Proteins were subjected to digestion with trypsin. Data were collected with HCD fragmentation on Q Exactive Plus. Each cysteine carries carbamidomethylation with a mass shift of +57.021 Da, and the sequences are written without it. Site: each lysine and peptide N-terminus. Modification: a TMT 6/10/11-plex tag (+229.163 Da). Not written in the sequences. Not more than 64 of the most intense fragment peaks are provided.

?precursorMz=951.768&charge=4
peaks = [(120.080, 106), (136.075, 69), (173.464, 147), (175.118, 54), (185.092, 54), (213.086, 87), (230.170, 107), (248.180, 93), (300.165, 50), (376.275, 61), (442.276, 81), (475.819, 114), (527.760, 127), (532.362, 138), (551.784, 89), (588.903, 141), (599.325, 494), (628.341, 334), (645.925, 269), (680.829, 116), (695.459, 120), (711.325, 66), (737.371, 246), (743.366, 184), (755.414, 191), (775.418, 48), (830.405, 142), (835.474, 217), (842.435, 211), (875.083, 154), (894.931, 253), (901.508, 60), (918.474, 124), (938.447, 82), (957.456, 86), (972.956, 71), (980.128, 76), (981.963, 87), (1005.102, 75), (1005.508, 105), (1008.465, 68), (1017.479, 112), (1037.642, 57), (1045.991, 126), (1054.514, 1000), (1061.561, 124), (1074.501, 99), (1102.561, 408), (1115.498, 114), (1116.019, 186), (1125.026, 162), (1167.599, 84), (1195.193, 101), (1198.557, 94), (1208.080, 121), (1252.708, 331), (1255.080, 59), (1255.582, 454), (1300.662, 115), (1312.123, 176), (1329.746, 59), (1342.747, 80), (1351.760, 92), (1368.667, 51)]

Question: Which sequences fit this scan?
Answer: RPLILQLINVPKDDAEDDPTPSYGVPGQAAR
Estimated confidence: confident

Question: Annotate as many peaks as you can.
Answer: 136.075 Y immonium, 175.118 y1, 230.170 intact tag, 300.165 y6^2, 475.819 b6^2, 532.362 b7^2, 551.784 y11^2, 588.903 b8^2, 599.325 y6, 645.925 b9^2, 695.459 b10^2, 755.414 y8, 835.474 b18^3, 901.508 b20^3, 918.474 y9, 980.128 b13^2, 1005.508 y10, 1037.642 b14^2, 1102.561 y11, 1195.193 b17^2, 1208.080 y21^2, 1252.708 b18^2, 1300.662 y13, 1342.747 b20-18^2, 1351.760 b20^2

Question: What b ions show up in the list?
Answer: b6, b7, b8, b9, b10, b13, b14, b17, b18 and b20.

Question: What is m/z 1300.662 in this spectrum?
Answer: The peak at m/z 1300.662 is assigned to y13, which represents the last 13 residues (PTPSYGVPGQAAR), charge 1+.

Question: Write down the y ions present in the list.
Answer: y1, y6, y8, y9, y10, y11, y13 and y21.